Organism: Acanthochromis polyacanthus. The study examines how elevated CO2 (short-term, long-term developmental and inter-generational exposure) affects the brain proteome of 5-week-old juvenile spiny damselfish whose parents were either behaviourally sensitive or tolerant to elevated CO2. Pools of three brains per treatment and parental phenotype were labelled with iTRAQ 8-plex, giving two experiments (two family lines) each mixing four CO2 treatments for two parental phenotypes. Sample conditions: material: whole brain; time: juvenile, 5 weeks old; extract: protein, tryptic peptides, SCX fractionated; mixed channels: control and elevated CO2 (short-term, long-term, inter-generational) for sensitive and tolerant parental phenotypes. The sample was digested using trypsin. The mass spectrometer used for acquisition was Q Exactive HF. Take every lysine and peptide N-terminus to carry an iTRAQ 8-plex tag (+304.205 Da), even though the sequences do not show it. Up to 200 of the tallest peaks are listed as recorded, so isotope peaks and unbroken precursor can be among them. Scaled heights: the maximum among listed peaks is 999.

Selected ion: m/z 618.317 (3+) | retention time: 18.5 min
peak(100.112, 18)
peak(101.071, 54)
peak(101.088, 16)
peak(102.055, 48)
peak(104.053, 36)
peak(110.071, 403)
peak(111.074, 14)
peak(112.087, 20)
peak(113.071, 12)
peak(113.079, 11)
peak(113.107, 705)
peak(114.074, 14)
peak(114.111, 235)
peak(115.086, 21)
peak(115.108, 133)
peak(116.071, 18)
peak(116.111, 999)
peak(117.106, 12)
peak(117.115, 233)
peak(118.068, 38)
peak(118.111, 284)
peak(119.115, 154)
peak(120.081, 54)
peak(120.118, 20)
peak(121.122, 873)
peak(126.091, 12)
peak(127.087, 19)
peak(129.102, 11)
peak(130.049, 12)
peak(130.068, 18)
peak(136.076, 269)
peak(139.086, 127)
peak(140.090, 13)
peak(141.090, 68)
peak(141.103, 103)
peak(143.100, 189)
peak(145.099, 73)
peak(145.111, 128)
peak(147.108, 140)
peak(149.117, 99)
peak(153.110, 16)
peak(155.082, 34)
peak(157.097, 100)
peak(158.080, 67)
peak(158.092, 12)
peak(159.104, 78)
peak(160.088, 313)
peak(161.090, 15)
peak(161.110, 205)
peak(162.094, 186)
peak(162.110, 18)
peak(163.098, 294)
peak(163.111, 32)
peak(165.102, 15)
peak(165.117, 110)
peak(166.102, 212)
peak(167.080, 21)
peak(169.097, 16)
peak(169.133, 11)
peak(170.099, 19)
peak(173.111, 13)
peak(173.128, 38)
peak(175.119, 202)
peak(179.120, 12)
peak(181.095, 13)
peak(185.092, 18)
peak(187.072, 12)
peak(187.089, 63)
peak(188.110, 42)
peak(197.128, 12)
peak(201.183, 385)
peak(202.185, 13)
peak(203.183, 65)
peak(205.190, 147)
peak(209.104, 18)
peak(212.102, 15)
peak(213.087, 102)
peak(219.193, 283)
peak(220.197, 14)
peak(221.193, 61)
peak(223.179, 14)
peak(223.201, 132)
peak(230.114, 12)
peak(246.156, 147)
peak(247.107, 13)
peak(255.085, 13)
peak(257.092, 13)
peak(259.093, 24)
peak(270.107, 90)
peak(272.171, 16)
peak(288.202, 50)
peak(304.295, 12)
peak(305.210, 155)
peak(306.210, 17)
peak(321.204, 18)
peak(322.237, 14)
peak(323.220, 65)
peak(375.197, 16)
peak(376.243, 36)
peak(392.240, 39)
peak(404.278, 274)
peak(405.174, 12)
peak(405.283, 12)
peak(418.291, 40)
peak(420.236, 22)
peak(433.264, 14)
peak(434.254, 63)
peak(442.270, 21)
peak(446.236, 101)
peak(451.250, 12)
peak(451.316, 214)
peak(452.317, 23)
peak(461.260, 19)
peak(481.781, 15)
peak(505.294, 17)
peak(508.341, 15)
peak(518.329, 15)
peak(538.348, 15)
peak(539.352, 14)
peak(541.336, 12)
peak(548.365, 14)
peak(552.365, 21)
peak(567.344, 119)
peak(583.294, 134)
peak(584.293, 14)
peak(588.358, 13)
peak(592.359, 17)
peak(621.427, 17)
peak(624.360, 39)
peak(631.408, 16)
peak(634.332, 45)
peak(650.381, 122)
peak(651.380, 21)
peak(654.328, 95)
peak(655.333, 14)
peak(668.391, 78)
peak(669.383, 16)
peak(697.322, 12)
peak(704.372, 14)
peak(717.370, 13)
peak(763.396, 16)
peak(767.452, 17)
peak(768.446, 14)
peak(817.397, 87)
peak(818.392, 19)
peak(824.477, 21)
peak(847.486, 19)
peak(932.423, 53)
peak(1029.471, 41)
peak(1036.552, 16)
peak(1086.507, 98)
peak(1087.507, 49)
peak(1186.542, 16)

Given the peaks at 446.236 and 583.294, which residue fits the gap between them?
Observed difference: 137.058. Matching residue: histidine (H). Residue mass: 137.059.

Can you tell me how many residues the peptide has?
Length: 14 residues.

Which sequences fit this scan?
VYTVGPDYAHAEAR
Match probability: 90%
Could also be: none close

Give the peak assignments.
102.055 [Imm-E] | 110.071 [Imm-H] | 111.074 [Imm-H 13C] | 112.087 [Imm-R-NH3] | 113.107 [reporter] | 114.111 [reporter] | 115.108 [reporter] | 116.111 [reporter] | 117.106 [reporter] | 117.115 [reporter] | 118.111 [reporter] | 119.115 [reporter] | 120.118 [reporter] | 121.122 [reporter] | 136.076 [Imm-Y] | 158.092 [y1-NH3] | 175.119 [y1] | 246.156 [y2] | 270.107 [internal-GPD] | 305.210 [tag ion] | 375.197 [y3] | 404.278 [b1] | 405.283 [b1 13C] | 446.236 [y4] | 567.344 [b2] | 583.294 [y5] | 584.293 [y5 13C] | 650.381 [b3-H2O] | 651.380 [b3-H2O 13C] | 654.328 [y6] | 655.333 [y6 13C] | 668.391 [b3] | 704.372 [b10 2+] | 767.452 [b4] | 817.397 [y7] | 824.477 [b5] | 932.423 [y8] | 1029.471 [y9] | 1036.552 [b7] | 1086.507 [y10] | 1087.507 [y10 13C]

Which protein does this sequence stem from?
Inositol hexakisphosphate and diphosphoinositol-pentakisphosphate kinase (A0A3Q1ET30), residues 259 to 272; number of other genes with the same peptide: 3.

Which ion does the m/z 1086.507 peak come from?
The identity of the m/z 1086.507 peak is y10: the last 10 residues (GPDYAHAEAR), charge 1+.